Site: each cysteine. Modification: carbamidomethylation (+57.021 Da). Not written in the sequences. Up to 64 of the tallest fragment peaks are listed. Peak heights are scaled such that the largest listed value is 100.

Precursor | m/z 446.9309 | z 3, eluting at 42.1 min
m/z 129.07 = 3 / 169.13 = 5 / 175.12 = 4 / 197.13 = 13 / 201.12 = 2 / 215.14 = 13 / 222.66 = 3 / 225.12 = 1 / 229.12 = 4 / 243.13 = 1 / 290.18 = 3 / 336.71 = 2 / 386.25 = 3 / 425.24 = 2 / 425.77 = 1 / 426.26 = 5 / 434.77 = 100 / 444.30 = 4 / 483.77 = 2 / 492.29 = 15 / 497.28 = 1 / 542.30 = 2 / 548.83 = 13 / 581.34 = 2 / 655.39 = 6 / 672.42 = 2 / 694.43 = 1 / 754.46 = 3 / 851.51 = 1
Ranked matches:
  EIIDPVLDRIR | 0.99
Mods: none
Bond coverage: 7 of 10
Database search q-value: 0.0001
Ions assigned: y7^2+ (434.77); y8^2+ (492.29); y9^2+ (548.83); a2 (215.14); PV internal (197.13); y5-NH3 (655.39); y7-NH3^2+ (426.26); PV-CO internal (169.13); ID internal (229.12); y3 (444.30); y1 (175.12); y3^2+ (222.66); y6^2+ (386.25); y6-NH3 (754.46); y5 (672.42); ID-CO internal (201.12); IDPV internal (425.24); y4-NH3 (542.30); y5^2+ (336.71); y8-NH3^2+ (483.77); PVLDR internal (581.34); b2-H2O (225.12); b2 (243.13); y7-NH3 (851.51); PVLDRI internal (694.43); y7-H2O^2+ (425.77)

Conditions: The study covers Mus musculus and Heterocephalus glaber. Recorded for this sample: extract: in-gel tryptic digest. Protease: trypsin. Spectra were recorded on Orbitrap Exploris 480 using HCD fragmentation.